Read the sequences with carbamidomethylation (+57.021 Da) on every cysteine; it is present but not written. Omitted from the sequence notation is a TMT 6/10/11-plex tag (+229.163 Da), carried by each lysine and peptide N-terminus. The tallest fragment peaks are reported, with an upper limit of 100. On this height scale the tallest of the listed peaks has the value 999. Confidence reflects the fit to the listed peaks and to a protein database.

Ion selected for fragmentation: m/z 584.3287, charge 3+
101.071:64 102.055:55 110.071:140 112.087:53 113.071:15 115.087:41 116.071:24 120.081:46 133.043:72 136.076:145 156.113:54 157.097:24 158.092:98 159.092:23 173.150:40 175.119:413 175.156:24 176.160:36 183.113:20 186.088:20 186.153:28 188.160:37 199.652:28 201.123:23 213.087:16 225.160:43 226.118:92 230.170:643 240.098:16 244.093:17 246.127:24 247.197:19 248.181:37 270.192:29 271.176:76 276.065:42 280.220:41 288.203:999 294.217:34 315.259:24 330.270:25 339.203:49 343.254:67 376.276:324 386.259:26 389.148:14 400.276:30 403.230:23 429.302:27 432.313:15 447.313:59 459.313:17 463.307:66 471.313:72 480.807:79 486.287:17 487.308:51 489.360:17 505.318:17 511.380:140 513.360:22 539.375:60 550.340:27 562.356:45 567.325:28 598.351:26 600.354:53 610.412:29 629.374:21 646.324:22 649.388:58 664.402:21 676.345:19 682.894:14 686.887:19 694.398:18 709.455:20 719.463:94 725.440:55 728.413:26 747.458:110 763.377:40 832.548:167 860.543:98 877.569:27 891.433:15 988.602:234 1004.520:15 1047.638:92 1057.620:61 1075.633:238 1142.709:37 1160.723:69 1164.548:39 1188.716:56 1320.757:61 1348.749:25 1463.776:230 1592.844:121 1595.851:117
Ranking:
1. KCLQSLCDLR, 0.99
Formula: C68[13C]8H133N19[15N]2O21S2
Calculated monoisotopic mass: 1749.9635 Da
Error: +0.4 ppm
Intensity explained: 58%
Backbone bonds with an ion: 9 of 9
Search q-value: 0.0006
Species: Homo sapiens
Matched peaks: 101.071: immonium Q, 112.087: immonium R-NH3, 133.043: immonium C(cam), 158.092: y1-NH3, 175.119: y1, 183.113: internal-SL-H2O, 201.123: internal-SL, 230.170: intact tag, 270.192: y2-H2O, 271.176: y2-NH3, 276.065: internal-CD, 288.203: y2, 294.217: b1(2+), 389.148: internal-LCD, 403.230: y3, 486.287: b4-NH3(2+), 676.345: y5, 719.463: a2, 747.458: b2, 763.377: y6, 832.548: a3, 860.543: b3, 891.433: y7, 988.602: b4, 1004.520: y8, 1047.638: a5, 1057.620: b5-H2O, 1075.633: b5, 1160.723: a6, 1164.548: y9, 1188.716: b6, 1320.757: a7, 1348.749: b7, 1463.776: b8

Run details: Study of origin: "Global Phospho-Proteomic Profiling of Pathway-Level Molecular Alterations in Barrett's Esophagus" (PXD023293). This sample is of Homo sapiens origin. Sample conditions: material: esophageal biopsy; multiplexed: Barrett's esophagus, paired adjacent normal and non-Barrett's control biopsies. Proteins were subjected to digestion with trypsin. Instrument: Q Exactive HF-X. These are deconvoluted peaks, so an ion of higher charge, the precursor included, can appear at its 1+ m/z.